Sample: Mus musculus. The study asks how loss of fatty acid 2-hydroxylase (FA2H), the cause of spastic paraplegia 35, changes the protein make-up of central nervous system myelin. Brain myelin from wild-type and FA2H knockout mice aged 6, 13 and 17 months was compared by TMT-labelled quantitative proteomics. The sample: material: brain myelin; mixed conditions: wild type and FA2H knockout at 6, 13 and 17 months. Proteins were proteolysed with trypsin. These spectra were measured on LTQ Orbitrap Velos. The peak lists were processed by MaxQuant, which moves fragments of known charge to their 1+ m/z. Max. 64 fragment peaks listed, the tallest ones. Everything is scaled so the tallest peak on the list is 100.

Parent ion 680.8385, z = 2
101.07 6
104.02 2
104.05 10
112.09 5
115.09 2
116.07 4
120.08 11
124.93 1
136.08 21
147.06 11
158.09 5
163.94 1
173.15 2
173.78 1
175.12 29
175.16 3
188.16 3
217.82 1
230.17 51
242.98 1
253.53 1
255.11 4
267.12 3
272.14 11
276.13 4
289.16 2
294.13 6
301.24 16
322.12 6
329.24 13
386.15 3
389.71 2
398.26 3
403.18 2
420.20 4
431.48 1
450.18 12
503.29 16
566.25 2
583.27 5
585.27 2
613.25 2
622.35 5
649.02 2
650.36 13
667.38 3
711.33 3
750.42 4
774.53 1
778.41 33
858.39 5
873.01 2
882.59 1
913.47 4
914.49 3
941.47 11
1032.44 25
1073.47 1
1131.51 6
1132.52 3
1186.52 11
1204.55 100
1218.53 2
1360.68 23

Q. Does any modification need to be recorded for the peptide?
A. Reportable modification: yes; a TMT 6/10/11-plex tag on the N-terminus and propionamide on C2.

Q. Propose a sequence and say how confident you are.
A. [TMT6plex]-VC[Propionamide]FQYMNR, 99%

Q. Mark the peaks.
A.
cleaved tag 230.17
b4 778.41
y1 175.12
y7 1032.44
precursor 1360.68
Imm-Y 136.08
b2 503.29
a1 301.24
b3 650.36
b1 329.24
internal-C[Propionamide]FQ 450.18
Imm-F 120.08
b5 941.47
y2-17 272.14
Imm-M 104.05
internal-C[Propionamide]F-28 294.13
Imm-Q 101.07
internal-C[Propionamide]F 322.12
Imm-R-17 112.09
a3 622.35
y6 858.39
y1-17 158.09
y4 583.27
a4 750.42
y3 420.20
internal-FQ 276.13
y5 711.33
y3-17 403.18
y2 289.16

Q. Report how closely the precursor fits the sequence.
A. Since the calculated m/z is 680.8388, the error works out to -0.4 ppm.

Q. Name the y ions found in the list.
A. y1, y2, y3, y4, y5, y6 and y7.

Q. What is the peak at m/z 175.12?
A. The ion at m/z 175.12 is y1, corresponding to the last residue (R), charge 1+.

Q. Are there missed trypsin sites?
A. Zero.